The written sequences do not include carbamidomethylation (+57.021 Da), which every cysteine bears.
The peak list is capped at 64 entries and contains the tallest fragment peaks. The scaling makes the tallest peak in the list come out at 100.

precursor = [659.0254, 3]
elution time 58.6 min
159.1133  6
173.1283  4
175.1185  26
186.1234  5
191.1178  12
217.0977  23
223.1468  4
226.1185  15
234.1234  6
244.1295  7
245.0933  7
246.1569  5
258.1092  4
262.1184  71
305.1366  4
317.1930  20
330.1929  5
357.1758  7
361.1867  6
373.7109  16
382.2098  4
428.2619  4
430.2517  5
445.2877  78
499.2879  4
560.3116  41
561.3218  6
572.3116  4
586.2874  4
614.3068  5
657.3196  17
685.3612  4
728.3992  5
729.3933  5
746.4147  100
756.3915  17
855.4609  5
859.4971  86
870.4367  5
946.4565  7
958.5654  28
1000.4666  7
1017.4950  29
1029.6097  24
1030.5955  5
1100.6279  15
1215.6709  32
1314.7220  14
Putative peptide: FNVGDKVDAAVISVDKAAR
Conf.: 99%
Modified residues: none
Theoretical neutral mass: 1974.0534 Da
Precursor neutral mass: 1974.054 Da
Residues the ladder does not order: F1-N2, G4-K6
Peak assignments:
159.1133  6 [?]
173.1283  4 [?]
175.1185  26 [y1]
186.1234  5 [?]
191.1178  12 [?]
217.0977  23 [?]
223.1468  4 [y4²⁺]
226.1185  15 [?]
234.1234  6 [a2]
244.1295  7 [int. DK]
245.0933  7 [b2-NH3]
246.1569  5 [y2]
258.1092  4 [int. DAA]
262.1184  71 [b2]
305.1366  4 [?]
317.1930  20 [y3]
330.1929  5 [y6²⁺]
357.1758  7 [int. VDAA]
361.1867  6 [b3]
373.7109  16 [y7²⁺]
382.2098  4 [?]
428.2619  4 [y4-NH3]
430.2517  5 [y8²⁺]
445.2877  78 [y4]
499.2879  4 [?]
560.3116  41 [y5]
561.3218  6 [?]
572.3116  4 [?]
586.2874  4 [?]
614.3068  5 [?]
657.3196  17 [?]
685.3612  4 [?]
728.3992  5 [y7-H2O]
729.3933  5 [y7-NH3]
746.4147  100 [y7]
756.3915  17 [?]
855.4609  5 [?]
859.4971  86 [y8]
870.4367  5 [?]
946.4565  7 [b9]
958.5654  28 [y9]
1000.4666  7 [b10-NH3]
1017.4950  29 [b10]
1029.6097  24 [y10]
1030.5955  5 [?]
1100.6279  15 [y11]
1215.6709  32 [y12]
1314.7220  14 [y13]

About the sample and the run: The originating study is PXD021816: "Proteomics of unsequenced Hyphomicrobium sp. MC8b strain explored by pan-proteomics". The material is from Hyphomicrobium sp. MC8b. Sample conditions: strain: MC8b; material: cells; medium: mineral minimal medium; time: exponential phase; genome: PRJEB40967. Protease: trypsin. Instrument: Q Exactive HF.